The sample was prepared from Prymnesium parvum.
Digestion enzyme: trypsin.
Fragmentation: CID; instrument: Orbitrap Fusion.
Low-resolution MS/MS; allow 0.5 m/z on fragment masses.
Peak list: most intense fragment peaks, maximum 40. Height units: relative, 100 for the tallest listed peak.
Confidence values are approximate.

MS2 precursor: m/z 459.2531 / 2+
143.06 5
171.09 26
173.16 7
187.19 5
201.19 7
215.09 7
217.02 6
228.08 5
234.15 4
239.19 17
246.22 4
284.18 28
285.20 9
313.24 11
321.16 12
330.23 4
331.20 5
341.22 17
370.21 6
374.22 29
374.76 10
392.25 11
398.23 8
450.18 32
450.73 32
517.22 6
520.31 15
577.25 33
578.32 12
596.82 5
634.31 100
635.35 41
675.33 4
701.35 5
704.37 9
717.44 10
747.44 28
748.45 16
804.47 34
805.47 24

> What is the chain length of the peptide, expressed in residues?
The peptide is 11 residues long.

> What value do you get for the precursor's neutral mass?
916.492 Da, which is the difference m/z − 1.00728 multiplied by 2.

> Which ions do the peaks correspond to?
y2 +SK 234.15 | y3 +S 321.16 | y4 +A 392.25 | y6 +GA 520.31 | y7 +G 577.25 | y8 +G 634.31 | y9 +L 747.44 | y10 +G 804.47 | b2 +IG 171.09 | b3 +L 284.18 | b4 +G 341.22 | b5 +G 398.23 | y2-NH3 217.02 | a2 143.06 | a4 313.24 | a5 370.21 | y4-H2O or y9++ 374.22 | parent-H2O++ 450.18 | y7 isotope 578.32 | y8 isotope 635.35 | y9 isotope 748.45

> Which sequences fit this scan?
IGLGGGAASSK
Certainty: 0.99